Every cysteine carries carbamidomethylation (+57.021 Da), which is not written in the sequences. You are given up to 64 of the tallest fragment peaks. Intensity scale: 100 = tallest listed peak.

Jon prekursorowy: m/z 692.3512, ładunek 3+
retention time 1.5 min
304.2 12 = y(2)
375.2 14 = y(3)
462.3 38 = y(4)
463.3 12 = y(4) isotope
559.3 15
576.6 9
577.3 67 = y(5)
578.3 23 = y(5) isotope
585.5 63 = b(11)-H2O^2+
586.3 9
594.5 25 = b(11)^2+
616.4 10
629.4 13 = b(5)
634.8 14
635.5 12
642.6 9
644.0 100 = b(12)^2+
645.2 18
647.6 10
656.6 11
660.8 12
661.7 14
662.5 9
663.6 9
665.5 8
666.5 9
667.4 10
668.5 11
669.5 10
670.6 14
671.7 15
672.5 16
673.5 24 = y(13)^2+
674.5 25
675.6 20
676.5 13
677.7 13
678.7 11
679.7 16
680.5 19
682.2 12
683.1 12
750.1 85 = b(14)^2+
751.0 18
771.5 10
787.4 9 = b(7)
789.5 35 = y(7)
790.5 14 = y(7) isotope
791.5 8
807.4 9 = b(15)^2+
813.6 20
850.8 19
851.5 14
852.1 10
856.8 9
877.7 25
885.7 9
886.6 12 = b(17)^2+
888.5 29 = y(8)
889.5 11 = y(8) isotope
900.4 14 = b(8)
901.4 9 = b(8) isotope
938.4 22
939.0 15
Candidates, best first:
1. (ac)-QTDELTGLSSLVVLDSAER (prob. 80%)
2. none of these (prob. 20%)

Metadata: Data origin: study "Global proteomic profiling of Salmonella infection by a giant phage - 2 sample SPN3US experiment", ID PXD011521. Proteolysis was carried out with trypsin. Tandem mass spectra were obtained on LTQ Orbitrap Velos. Expect fragment mass errors of up to 0.5 m/z.